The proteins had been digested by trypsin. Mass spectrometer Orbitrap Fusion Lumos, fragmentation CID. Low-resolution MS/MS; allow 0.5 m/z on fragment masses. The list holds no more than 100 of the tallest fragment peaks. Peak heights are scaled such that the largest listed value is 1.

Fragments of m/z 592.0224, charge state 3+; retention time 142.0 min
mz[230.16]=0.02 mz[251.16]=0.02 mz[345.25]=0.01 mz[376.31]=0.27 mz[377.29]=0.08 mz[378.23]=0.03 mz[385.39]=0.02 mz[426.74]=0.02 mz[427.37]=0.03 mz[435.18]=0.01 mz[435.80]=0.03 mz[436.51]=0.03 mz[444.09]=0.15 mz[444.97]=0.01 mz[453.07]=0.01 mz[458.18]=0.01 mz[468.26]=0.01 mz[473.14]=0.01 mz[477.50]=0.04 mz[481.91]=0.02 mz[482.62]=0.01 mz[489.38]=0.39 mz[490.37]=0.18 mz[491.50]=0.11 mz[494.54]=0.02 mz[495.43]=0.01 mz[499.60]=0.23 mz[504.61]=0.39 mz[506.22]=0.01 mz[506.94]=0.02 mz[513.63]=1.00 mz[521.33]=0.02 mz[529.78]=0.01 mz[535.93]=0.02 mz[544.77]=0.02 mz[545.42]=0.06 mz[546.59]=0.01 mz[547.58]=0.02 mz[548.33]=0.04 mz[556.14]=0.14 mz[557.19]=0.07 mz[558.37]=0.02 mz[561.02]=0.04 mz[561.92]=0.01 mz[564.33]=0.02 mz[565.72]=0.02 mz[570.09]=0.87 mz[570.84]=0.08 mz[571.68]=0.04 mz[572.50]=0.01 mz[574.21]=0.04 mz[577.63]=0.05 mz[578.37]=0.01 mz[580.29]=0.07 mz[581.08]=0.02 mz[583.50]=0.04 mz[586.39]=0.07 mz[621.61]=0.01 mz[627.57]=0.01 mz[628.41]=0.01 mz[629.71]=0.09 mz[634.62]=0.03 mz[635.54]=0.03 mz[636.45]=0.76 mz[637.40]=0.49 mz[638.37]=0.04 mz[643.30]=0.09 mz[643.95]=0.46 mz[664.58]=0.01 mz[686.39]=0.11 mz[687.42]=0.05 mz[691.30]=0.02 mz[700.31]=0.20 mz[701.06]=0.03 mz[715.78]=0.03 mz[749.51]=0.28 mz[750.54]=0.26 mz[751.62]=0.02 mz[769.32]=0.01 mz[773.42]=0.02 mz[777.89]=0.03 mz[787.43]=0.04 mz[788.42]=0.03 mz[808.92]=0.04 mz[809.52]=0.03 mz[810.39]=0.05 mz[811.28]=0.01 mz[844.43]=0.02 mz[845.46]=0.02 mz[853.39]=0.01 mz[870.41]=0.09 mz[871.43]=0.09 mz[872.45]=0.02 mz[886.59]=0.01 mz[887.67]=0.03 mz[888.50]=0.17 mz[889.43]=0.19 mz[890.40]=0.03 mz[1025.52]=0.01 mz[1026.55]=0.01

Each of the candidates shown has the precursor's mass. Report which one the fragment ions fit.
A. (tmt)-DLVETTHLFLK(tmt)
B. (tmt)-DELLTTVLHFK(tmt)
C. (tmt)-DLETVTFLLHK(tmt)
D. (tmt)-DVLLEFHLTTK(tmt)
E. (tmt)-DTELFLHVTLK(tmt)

A, (tmt)-DLVETTHLFLK(tmt).

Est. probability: 99%
Peak identities: {"376.31": "y1", "377.29": "y1 isotope", "444.09": "y5++", "489.38": "y2", "494.54": "y6++", "513.63": "b7++", "544.77": "y7++", "570.09": "b8++", "636.45": "y3", "643.30": "b9++", "686.39": "b4", "687.42": "b4 isotope", "700.31": "b10++", "749.51": "y4", "787.43": "b5", "870.41": "b6-H2O", "888.50": "b6"}